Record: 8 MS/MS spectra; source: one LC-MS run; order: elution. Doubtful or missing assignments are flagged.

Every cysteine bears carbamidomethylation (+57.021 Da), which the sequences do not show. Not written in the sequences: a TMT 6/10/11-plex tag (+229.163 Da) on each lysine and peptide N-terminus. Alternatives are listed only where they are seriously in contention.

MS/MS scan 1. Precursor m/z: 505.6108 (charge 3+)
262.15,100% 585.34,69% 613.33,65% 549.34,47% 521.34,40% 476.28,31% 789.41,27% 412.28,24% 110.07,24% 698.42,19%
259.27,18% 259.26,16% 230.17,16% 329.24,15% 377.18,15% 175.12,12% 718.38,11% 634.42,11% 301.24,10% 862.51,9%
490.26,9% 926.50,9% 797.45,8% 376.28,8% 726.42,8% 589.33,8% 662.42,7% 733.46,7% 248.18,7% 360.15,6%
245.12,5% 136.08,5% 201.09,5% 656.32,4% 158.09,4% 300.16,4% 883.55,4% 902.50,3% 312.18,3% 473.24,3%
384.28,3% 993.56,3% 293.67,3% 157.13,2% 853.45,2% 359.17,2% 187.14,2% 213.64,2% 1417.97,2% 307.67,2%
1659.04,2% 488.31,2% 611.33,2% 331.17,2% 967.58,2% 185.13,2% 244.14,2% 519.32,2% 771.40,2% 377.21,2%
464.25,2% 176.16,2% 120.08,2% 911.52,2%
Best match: VM(ox)HIAEVLN(deam)SR
Confidence in the match: very high, 99%
Competing matches: none
Elemental formula: C62[13C]4H112N17[15N]O20S
Explained intensity: 79%
Protein: Lactate utilization protein A (lutA, O07020)
Marked peaks:
262.15,100%[y2] 585.34,69%[a3] 613.33,65%[b3] 549.34,47%[b3-CH4SO] 521.34,40%[unknown] 476.28,31%[b2] 789.41,27%[y7] 412.28,24%[b2-CH4SO] 110.07,24%[H immonium] 698.42,19%[a4]
259.27,18%[unknown] 259.26,16%[unknown] 230.17,16%[cleaved tag] 329.24,15%[b1] 377.18,15%[y3] 175.12,12%[y1] 718.38,11%[y6] 634.42,11%[unknown] 301.24,10%[a1] 862.51,9%[b6-CH4SO]
490.26,9%[y4] 926.50,9%[b6] 797.45,8%[b5] 376.28,8%[unknown] 726.42,8%[b4] 589.33,8%[y5] 662.42,7%[b4-CH4SO] 733.46,7%[b5-CH4SO] 248.18,7%[unknown] 360.15,6%[y3-NH3]
245.12,5%[y2-NH3] 136.08,5%[unknown] 201.09,5%[int. AE] 656.32,4%[unknown] 158.09,4%[y1-NH3] 300.16,4%[int. AEV] 883.55,4%[unknown] 902.50,3%[y8] 312.18,3%[unknown] 473.24,3%[y4-NH3]
384.28,3%[unknown] 993.56,3%[unknown] 293.67,3%[unknown] 157.13,2%[int. IA-CO] 853.45,2%[unknown] 359.17,2%[y3-H2O] 187.14,2%[unknown] 213.64,2%[unknown] 1417.97,2%[unknown] 307.67,2%[unknown]
1659.04,2%[unknown] 488.31,2%[unknown] 611.33,2%[unknown] 331.17,2%[unknown] 967.58,2%[unknown] 185.13,2%[int. IA] 244.14,2%[y2-H2O] 519.32,2%[unknown] 771.40,2%[y7-H2O] 377.21,2%[unknown]
464.25,2%[unknown] 176.16,2%[unknown] 120.08,2%[unknown] 911.52,2%[unknown]

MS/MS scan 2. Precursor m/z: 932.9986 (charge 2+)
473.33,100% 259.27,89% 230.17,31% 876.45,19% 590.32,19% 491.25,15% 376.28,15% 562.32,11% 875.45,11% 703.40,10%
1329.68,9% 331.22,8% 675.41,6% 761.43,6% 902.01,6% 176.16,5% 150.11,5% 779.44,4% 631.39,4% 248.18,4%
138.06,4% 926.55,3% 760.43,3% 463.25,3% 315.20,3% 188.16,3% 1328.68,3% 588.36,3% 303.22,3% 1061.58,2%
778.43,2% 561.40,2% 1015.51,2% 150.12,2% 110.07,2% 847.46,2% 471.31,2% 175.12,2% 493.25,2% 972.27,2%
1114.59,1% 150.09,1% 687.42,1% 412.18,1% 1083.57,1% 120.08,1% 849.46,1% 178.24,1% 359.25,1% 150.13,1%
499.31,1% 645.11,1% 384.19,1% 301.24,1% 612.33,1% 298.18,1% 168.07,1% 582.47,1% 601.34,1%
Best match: TCVIGN(deam)GM(ox)VVDPK
Confidence in the match: high, 90%
Competing matches: none
Elemental formula: C74[13C]8H139N17[15N]2O25S2
Explained intensity: 56%
Protein: Adenylosuccinate synthetase (purA, P29726)
Marked peaks:
473.33,100%[y2] 259.27,89%[unknown] 230.17,31%[cleaved tag] 876.45,19%[unknown] 590.32,19%[b3] 491.25,15%[b2] 376.28,15%[y1] 562.32,11%[a3] 875.45,11%[b6] 703.40,10%[b4]
1329.68,9%[unknown] 331.22,8%[b1] 675.41,6%[a4] 761.43,6%[unknown] 902.01,6%[unknown] 176.16,5%[unknown] 150.11,5%[unknown] 779.44,4%[unknown] 631.39,4%[unknown] 248.18,4%[unknown]
138.06,4%[unknown] 926.55,3%[y7-CH4SO] 760.43,3%[b5] 463.25,3%[a2] 315.20,3%[unknown] 188.16,3%[unknown] 1328.68,3%[b11-CH4SO] 588.36,3%[y3] 303.22,3%[a1] 1061.58,2%[unknown]
778.43,2%[unknown] 561.40,2%[unknown] 1015.51,2%[b8-CH4SO] 150.12,2%[unknown] 110.07,2%[unknown] 847.46,2%[a6] 471.31,2%[unknown] 175.12,2%[unknown] 493.25,2%[unknown] 972.27,2%[unknown]
1114.59,1%[unknown] 150.09,1%[unknown] 687.42,1%[y4] 412.18,1%[unknown] 1083.57,1%[unknown] 120.08,1%[unknown] 849.46,1%[unknown] 178.24,1%[unknown] 359.25,1%[y1-NH3] 150.13,1%[unknown]
499.31,1%[unknown] 645.11,1%[unknown] 384.19,1%[unknown] 301.24,1%[unknown] 612.33,1%[unknown] 298.18,1%[unknown] 168.07,1%[unknown] 582.47,1%[unknown] 601.34,1%[unknown]

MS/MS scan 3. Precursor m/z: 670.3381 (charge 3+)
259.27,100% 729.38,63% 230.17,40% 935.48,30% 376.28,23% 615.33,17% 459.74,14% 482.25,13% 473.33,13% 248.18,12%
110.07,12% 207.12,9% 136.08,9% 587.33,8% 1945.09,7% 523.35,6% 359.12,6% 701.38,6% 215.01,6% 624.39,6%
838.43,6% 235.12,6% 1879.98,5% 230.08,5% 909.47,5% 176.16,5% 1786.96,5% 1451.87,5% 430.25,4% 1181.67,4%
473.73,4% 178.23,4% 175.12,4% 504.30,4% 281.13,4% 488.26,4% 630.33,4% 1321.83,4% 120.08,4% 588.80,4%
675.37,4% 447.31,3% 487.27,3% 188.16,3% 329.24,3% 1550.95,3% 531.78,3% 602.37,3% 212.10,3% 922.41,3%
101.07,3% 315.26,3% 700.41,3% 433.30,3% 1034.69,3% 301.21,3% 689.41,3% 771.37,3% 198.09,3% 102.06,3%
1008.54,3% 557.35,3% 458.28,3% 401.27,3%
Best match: VM(ox)DEN(deam)SAQTYTFK
Confidence in the match: low, 40%
Competing matches: none
Marked peaks:
259.27,100%[unknown] 729.38,63%[unknown] 230.17,40%[cleaved tag] 935.48,30%[unknown] 376.28,23%[y1] 615.33,17%[unknown] 459.74,14%[unknown] 482.25,13%[unknown] 473.33,13%[unknown] 248.18,12%[unknown]
110.07,12%[unknown] 207.12,9%[unknown] 136.08,9%[Y immonium] 587.33,8%[unknown] 1945.09,7%[unknown] 523.35,6%[y2] 359.12,6%[unknown] 701.38,6%[unknown] 215.01,6%[unknown] 624.39,6%[y3]
838.43,6%[unknown] 235.12,6%[unknown] 1879.98,5%[unknown] 230.08,5%[unknown] 909.47,5%[unknown] 176.16,5%[unknown] 1786.96,5%[unknown] 1451.87,5%[unknown] 430.25,4%[unknown] 1181.67,4%[unknown]
473.73,4%[unknown] 178.23,4%[unknown] 175.12,4%[unknown] 504.30,4%[unknown] 281.13,4%[unknown] 488.26,4%[unknown] 630.33,4%[unknown] 1321.83,4%[unknown] 120.08,4%[F immonium] 588.80,4%[unknown]
675.37,4%[unknown] 447.31,3%[unknown] 487.27,3%[unknown] 188.16,3%[unknown] 329.24,3%[b1] 1550.95,3%[unknown] 531.78,3%[unknown] 602.37,3%[unknown] 212.10,3%[unknown] 922.41,3%[b6]
101.07,3%[Q immonium] 315.26,3%[unknown] 700.41,3%[unknown] 433.30,3%[unknown] 1034.69,3%[unknown] 301.21,3%[unknown] 689.41,3%[unknown] 771.37,3%[b5-CH4SO] 198.09,3%[unknown] 102.06,3%[E immonium]
1008.54,3%[unknown] 557.35,3%[unknown] 458.28,3%[unknown] 401.27,3%[unknown]

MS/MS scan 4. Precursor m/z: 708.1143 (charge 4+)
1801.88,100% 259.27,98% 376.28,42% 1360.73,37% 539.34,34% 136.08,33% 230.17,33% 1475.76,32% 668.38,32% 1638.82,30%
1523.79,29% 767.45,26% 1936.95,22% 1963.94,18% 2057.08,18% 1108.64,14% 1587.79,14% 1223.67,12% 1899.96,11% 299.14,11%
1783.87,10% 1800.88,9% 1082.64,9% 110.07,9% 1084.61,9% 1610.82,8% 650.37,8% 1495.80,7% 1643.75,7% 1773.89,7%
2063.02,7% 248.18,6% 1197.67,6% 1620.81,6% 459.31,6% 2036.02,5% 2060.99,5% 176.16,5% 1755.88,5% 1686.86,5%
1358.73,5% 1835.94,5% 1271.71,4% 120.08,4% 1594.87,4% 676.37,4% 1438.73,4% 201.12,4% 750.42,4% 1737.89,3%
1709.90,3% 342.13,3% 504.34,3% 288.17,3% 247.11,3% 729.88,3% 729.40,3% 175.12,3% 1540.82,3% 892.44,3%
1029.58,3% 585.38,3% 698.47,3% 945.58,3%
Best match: GSAAADN(deam)SRPTTVEVSTADFVM(ox)K
Confidence in the match: very low, 35%
Competing matches: none
Marked peaks:
1801.88,100%[unknown] 259.27,98%[unknown] 376.28,42%[y1] 1360.73,37%[unknown] 539.34,34%[unknown] 136.08,33%[unknown] 230.17,33%[cleaved tag] 1475.76,32%[unknown] 668.38,32%[unknown] 1638.82,30%[unknown]
1523.79,29%[unknown] 767.45,26%[unknown] 1936.95,22%[unknown] 1963.94,18%[unknown] 2057.08,18%[unknown] 1108.64,14%[unknown] 1587.79,14%[b14] 1223.67,12%[unknown] 1899.96,11%[unknown] 299.14,11%[unknown]
1783.87,10%[unknown] 1800.88,9%[unknown] 1082.64,9%[unknown] 110.07,9%[unknown] 1084.61,9%[unknown] 1610.82,8%[unknown] 650.37,8%[unknown] 1495.80,7%[unknown] 1643.75,7%[unknown] 1773.89,7%[b16]
2063.02,7%[unknown] 248.18,6%[unknown] 1197.67,6%[unknown] 1620.81,6%[unknown] 459.31,6%[y2-CH4SO] 2036.02,5%[unknown] 2060.99,5%[b19] 176.16,5%[unknown] 1755.88,5%[b16-H2O] 1686.86,5%[b15]
1358.73,5%[unknown] 1835.94,5%[unknown] 1271.71,4%[unknown] 120.08,4%[F immonium] 1594.87,4%[unknown] 676.37,4%[unknown] 1438.73,4%[unknown] 201.12,4%[unknown] 750.42,4%[unknown] 1737.89,3%[unknown]
1709.90,3%[unknown] 342.13,3%[unknown] 504.34,3%[unknown] 288.17,3%[unknown] 247.11,3%[unknown] 729.88,3%[b13^2] 729.40,3%[unknown] 175.12,3%[unknown] 1540.82,3%[unknown] 892.44,3%[unknown]
1029.58,3%[unknown] 585.38,3%[unknown] 698.47,3%[unknown] 945.58,3%[unknown]

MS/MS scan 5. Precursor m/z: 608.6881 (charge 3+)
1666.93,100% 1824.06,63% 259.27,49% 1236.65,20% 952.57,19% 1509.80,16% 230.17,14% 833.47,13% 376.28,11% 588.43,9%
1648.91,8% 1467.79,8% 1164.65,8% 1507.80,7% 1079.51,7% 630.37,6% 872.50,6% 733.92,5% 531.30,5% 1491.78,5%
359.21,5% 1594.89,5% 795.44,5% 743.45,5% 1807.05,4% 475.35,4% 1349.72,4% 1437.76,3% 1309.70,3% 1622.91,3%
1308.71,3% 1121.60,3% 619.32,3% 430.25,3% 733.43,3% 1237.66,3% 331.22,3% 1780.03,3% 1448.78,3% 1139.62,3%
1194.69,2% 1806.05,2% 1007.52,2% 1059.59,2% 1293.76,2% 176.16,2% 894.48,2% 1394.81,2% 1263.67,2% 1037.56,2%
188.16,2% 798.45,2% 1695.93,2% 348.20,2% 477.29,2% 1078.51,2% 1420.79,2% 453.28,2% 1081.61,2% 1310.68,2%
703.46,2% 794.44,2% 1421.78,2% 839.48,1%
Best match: no confident match

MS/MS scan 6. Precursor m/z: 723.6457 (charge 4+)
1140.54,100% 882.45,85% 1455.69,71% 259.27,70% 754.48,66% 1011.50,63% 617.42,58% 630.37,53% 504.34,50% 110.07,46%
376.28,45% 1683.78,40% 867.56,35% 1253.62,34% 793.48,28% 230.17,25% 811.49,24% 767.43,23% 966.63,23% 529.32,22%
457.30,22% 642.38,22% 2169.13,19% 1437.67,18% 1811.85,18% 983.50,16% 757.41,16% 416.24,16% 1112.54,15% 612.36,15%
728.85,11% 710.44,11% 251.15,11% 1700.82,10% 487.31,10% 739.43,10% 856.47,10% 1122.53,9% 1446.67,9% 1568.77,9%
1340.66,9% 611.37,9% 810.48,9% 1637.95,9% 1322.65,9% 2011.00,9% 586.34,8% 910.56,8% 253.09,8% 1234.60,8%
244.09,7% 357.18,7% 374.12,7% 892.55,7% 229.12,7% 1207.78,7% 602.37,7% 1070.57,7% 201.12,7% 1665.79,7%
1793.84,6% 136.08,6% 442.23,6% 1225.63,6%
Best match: GELTHDEEISDLDQIVLHLQK picked at isotope +1
Confidence in the match: very high, 99%
Competing matches: none
Elemental formula: C121[13C]8H210N30[15N]2O42
Explained intensity: 77%
Protein: Uncharacterized protein YmzB (ymzB, O31786)
Marked peaks:
1140.54,100%[b8] 882.45,85%[b6] 1455.69,71%[b11] 259.27,70%[unknown] 754.48,66%[y4] 1011.50,63%[b7] 617.42,58%[y3] 630.37,53%[b4] 504.34,50%[y2] 110.07,46%[H immonium]
376.28,45%[y1] 1683.78,40%[b13] 867.56,35%[y5] 1253.62,34%[b9] 793.48,28%[unknown] 230.17,25%[cleaved tag] 811.49,24%[unknown] 767.43,23%[b5] 966.63,23%[y6] 529.32,22%[b3]
457.30,22%[unknown] 642.38,22%[unknown] 2169.13,19%[unknown] 1437.67,18%[b11-H2O] 1811.85,18%[b14] 983.50,16%[a7] 757.41,16%[unknown] 416.24,16%[b2] 1112.54,15%[a8] 612.36,15%[b4-H2O]
728.85,11%[unknown] 710.44,11%[unknown] 251.15,11%[int. LH] 1700.82,10%[unknown] 487.31,10%[y2-NH3] 739.43,10%[a5] 856.47,10%[unknown] 1122.53,9%[b8-H2O] 1446.67,9%[unknown] 1568.77,9%[b12]
1340.66,9%[b10] 611.37,9%[unknown] 810.48,9%[y12-H2O^2] 1637.95,9%[y12] 1322.65,9%[b10-H2O] 2011.00,9%[unknown] 586.34,8%[unknown] 910.56,8%[unknown] 253.09,8%[int. HD] 1234.60,8%[unknown]
244.09,7%[int. DQ] 357.18,7%[int. LDQ] 374.12,7%[int. DEE] 892.55,7%[unknown] 229.12,7%[int. DL] 1207.78,7%[y8] 602.37,7%[a4] 1070.57,7%[unknown] 201.12,7%[int. IS] 1665.79,7%[b13-H2O]
1793.84,6%[b14-H2O] 136.08,6%[unknown] 442.23,6%[unknown] 1225.63,6%[a9]

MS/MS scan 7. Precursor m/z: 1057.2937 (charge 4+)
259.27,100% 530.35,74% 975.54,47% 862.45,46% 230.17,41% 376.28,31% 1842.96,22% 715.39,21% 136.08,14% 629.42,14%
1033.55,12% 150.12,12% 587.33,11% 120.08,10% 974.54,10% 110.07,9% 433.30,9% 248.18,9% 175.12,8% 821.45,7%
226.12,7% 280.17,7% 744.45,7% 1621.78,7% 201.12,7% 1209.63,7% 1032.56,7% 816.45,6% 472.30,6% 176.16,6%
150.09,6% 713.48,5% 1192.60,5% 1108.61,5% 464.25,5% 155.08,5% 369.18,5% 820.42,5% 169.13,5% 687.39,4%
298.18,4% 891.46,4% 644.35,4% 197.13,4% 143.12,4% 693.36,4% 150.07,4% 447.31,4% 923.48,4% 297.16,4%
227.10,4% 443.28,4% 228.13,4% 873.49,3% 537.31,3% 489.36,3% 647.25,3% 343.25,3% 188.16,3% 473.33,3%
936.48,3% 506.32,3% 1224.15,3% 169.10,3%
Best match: IEDGAFIGCNSN(deam)LVAPVTVGEGAYVAAGSTVTEDVPGK picked at isotope +2
Confidence in the match: low, 50%
Competing matches: IEDGAFIGCN(deam)SNLVAPVTVGEGAYVAAGSTVTEDVPGK picked at isotope +2 [low, 40%]
Protein: Bifunctional protein GlmU (glmU, P14192)
Marked peaks under the best match:
259.27,100%[unknown] 530.35,74%[y3] 975.54,47%[b7] 862.45,46%[b6] 230.17,41%[cleaved tag] 376.28,31%[y1] 1842.96,22%[unknown] 715.39,21%[b5] 136.08,14%[Y immonium] 629.42,14%[y4]
1033.55,12%[unknown] 150.12,12%[unknown] 587.33,11%[b3] 120.08,10%[F immonium] 974.54,10%[y7] 110.07,9%[unknown] 433.30,9%[y2] 248.18,9%[unknown] 175.12,8%[unknown] 821.45,7%[unknown]
226.12,7%[unknown] 280.17,7%[int. PVT-H2O] 744.45,7%[y5] 1621.78,7%[b13] 201.12,7%[int. VT] 1209.63,7%[unknown] 1032.56,7%[b8] 816.45,6%[unknown] 472.30,6%[b2] 176.16,6%[unknown]
150.09,6%[unknown] 713.48,5%[unknown] 1192.60,5%[b9] 1108.61,5%[unknown] 464.25,5%[unknown] 155.08,5%[int. PG] 369.18,5%[int. DVPG] 820.42,5%[unknown] 169.13,5%[int. PV-CO] 687.39,4%[a5]
298.18,4%[int. PVT] 891.46,4%[unknown] 644.35,4%[b4] 197.13,4%[int. PV] 143.12,4%[unknown] 693.36,4%[unknown] 150.07,4%[unknown] 447.31,4%[unknown] 923.48,4%[unknown] 297.16,4%[unknown]
227.10,4%[unknown] 443.28,4%[unknown] 228.13,4%[unknown] 873.49,3%[y6] 537.31,3%[unknown] 489.36,3%[unknown] 647.25,3%[unknown] 343.25,3%[b1] 188.16,3%[unknown] 473.33,3%[unknown]
936.48,3%[unknown] 506.32,3%[unknown] 1224.15,3%[unknown] 169.10,3%[int. AP]

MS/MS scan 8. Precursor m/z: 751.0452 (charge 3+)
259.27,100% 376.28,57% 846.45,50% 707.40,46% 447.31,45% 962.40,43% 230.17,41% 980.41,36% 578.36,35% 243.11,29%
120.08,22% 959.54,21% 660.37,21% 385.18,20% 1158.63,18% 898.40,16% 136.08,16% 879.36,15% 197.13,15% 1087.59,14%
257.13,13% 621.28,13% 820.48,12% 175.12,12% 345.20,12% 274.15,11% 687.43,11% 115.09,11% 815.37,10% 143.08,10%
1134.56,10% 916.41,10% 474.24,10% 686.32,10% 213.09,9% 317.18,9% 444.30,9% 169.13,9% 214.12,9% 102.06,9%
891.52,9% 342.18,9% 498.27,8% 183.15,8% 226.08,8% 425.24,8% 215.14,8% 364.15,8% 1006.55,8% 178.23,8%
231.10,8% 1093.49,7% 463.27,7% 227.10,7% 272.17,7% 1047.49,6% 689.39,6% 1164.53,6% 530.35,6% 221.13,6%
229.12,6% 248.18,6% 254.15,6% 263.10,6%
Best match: N(deam)EM(ox)EETIAQIWSEVLGR
Confidence in the match: very high, 99%
Competing matches: none
Elemental formula: C94[13C]4H156N23[15N]O34S
Explained intensity: 35%
Protein: Surfactin synthase subunit 3 (srfAC, Q08787)
Marked peaks:
259.27,100%[unknown] 376.28,57%[unknown] 846.45,50%[y7] 707.40,46%[unknown] 447.31,45%[unknown] 962.40,43%[b6-H2O] 230.17,41%[cleaved tag] 980.41,36%[b6] 578.36,35%[unknown] 243.11,29%[unknown]
120.08,22%[unknown] 959.54,21%[y8] 660.37,21%[y6] 385.18,20%[unknown] 1158.63,18%[y10] 898.40,16%[unknown] 136.08,16%[unknown] 879.36,15%[b5] 197.13,15%[unknown] 1087.59,14%[y9]
257.13,13%[unknown] 621.28,13%[b3] 820.48,12%[unknown] 175.12,12%[y1] 345.20,12%[b1] 274.15,11%[unknown] 687.43,11%[unknown] 115.09,11%[unknown] 815.37,10%[b5-CH4SO] 143.08,10%[unknown]
1134.56,10%[unknown] 916.41,10%[b6-CH4SO] 474.24,10%[b2] 686.32,10%[b4-CH4SO] 213.09,9%[unknown] 317.18,9%[unknown] 444.30,9%[y4] 169.13,9%[unknown] 214.12,9%[unknown] 102.06,9%[E immonium]
891.52,9%[unknown] 342.18,9%[unknown] 498.27,8%[unknown] 183.15,8%[unknown] 226.08,8%[unknown] 425.24,8%[unknown] 215.14,8%[unknown] 364.15,8%[unknown] 1006.55,8%[unknown] 178.23,8%[unknown]
231.10,8%[unknown] 1093.49,7%[b7] 463.27,7%[unknown] 227.10,7%[unknown] 272.17,7%[unknown] 1047.49,6%[unknown] 689.39,6%[unknown] 1164.53,6%[b8] 530.35,6%[unknown] 221.13,6%[unknown]
229.12,6%[unknown] 248.18,6%[unknown] 254.15,6%[unknown] 263.10,6%[unknown]

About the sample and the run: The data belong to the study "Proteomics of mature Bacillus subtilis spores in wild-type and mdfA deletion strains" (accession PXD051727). Sampled organism(s): Bacillus subtilis PY79. Sample conditions: strain: PY79; material: mature spores; extract: high pH reversed-phase peptide fraction; fraction: 3. The enzyme used for digestion was trypsin. Tandem mass spectra were obtained on Orbitrap Fusion.